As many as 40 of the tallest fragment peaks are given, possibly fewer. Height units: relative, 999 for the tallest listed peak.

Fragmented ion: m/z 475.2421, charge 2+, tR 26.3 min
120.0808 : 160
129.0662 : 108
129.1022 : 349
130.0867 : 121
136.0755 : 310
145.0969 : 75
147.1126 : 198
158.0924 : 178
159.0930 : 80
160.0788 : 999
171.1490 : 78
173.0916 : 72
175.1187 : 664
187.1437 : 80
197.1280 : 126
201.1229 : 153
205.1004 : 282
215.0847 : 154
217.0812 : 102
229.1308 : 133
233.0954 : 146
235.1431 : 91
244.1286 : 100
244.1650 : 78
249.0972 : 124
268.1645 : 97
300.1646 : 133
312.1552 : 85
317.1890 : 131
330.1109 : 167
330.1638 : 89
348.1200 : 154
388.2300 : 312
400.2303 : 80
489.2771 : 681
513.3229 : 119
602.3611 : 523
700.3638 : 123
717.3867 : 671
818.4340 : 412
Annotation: internal-TA-CO 145.10, y1-NH3 158.09, internal-TA 173.09, y1 175.12, a2 205.10, b2-H2O 215.08, internal-TD 217.08, y2-NH3 229.13, b2 233.10, internal-TAA 244.13, y3-NH3 300.16, internal-TDL-H2O 312.16, y3 317.19, b3-H2O 330.11, internal-TDL 330.16, b3 348.12, y4 388.23, y5 489.28, y6 602.36, y7-NH3 700.36, y7 717.39, y8 818.43
Ranked matches:
#1 MTDLTAAAR: 0.99
Modified residues: none
Molecular formula: C38H68N12O14S
Calculated mass: 948.4699 Da
Precursor mass error: -0.2 ppm
Explained intensity: 62%
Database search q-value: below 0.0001
From protein: Deoxyribose-phosphate aldolase (deoC, B4EWA4)
Residues: 1-9
Organism: Proteus mirabilis
Neutral mass: 948.470 Da
Residues whose order the peaks leave open: none

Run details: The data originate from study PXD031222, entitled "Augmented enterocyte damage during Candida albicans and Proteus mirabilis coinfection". Organisms in this study: Candida albicans and Proteus mirabilis HI4320. The sample: strain: HI4320; medium: KBM cell culture medium; treatment: none (unconditioned medium); time: 5 h. Digest: trypsin. Acquisition was done on Q Exactive HF.